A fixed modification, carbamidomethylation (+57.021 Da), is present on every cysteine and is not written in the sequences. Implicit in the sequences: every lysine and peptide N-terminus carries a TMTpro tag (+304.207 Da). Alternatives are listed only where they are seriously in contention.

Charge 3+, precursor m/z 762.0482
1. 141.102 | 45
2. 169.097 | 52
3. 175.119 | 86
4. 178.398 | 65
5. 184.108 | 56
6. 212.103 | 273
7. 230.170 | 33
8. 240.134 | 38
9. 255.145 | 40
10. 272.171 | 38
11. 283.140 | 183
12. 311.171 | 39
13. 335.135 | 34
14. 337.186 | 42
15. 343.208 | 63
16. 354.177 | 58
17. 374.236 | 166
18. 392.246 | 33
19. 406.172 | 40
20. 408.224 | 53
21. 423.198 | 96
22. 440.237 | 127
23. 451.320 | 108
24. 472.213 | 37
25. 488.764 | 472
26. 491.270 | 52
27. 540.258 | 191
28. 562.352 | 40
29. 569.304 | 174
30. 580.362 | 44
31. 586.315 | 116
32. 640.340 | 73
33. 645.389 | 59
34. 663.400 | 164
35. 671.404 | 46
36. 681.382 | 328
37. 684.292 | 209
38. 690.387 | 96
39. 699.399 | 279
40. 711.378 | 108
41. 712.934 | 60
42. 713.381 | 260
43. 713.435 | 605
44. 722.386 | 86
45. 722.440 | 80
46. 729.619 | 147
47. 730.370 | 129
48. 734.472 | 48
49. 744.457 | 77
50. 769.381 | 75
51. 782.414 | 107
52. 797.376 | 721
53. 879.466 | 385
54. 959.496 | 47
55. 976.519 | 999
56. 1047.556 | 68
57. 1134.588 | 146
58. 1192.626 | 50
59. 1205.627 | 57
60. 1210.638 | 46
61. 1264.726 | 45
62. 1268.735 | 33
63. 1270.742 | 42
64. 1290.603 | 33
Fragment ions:
141.102 internal AP-CO
169.097 internal AP
175.119 y1
184.108 internal PN-CO
212.103 internal PN
240.134 internal PAA
255.145 y2-NH3
272.171 y2
283.140 internal PNA
311.171 internal PAAA
337.186 internal APPA
343.208 y3
354.177 internal PNAA
408.224 internal PPAAA
440.237 y9²⁺
472.213 b1
488.764 y10²⁺
569.304 y5
586.315 b3-H3PO4
640.340 y6
684.292 b3
699.399 b4-H3PO4
711.378 y7
769.381 a4
782.414 y8
797.376 b4
879.466 y9
959.496 y10-NH3
976.519 y10
1047.556 y11
1134.588 y12
1205.627 y13
1210.638 b10-H3PO4
1290.603 b10-H2O
Proposed sequence: S(ph)PDLPNAASAPPAAAPEAPR
Confidence in the match: near certain
Other possibilities: none in contention
Elemental formula: C90[13C]7H156N25[15N]2O34P | Intensity explained: 62% | Cleavages seen: 15 of 19 | Protein: Protein phosphatase 1J (PPM1J, Q5JR12) | Position in protein: 25-44 | Organism: Homo sapiens | Neutral mass: 2283.123 Da | Residues the ladder does not order: P2-D3, P5-A7, P16-E17

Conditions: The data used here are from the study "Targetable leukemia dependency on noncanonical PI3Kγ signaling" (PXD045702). The sample originates from Homo sapiens. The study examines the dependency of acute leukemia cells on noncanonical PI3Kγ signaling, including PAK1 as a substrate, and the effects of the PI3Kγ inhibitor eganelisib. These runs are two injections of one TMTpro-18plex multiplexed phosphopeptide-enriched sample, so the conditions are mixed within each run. Protease for the digest: trypsin. Acquired on Orbitrap Fusion Lumos with HCD.